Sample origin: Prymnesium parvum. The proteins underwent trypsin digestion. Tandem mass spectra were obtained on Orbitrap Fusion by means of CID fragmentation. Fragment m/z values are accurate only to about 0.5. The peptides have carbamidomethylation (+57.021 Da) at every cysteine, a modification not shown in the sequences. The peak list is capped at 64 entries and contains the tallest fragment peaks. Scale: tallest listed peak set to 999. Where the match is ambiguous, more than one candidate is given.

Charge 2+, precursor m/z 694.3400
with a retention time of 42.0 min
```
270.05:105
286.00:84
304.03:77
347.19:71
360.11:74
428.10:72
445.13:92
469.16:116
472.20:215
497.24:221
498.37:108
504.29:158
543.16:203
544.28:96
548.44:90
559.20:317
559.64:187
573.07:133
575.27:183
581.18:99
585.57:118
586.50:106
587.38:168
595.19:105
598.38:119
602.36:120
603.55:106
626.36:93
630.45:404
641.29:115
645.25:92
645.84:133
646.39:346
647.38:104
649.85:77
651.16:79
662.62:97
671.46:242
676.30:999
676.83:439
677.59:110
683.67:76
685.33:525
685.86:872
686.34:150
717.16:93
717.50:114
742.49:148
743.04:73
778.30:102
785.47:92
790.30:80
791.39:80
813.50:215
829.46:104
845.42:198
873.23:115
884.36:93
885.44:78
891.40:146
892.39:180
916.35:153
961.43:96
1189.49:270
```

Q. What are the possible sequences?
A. VVANLTSGSPDDGR
Conf.: very strong, 99%

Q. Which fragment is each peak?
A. 347.19: y3 | 559.20: y5 | 646.39: y6 | 790.30: y8 | 891.40: y9 | 1189.49: y12 | 270.05: b3 | 497.24: b5 | 598.38: b6 | 742.49: b8 | 829.46: b9 | 445.13: y4-NH3 | 581.18: b6-NH3 | 469.16: a5 | 647.38: y6 13C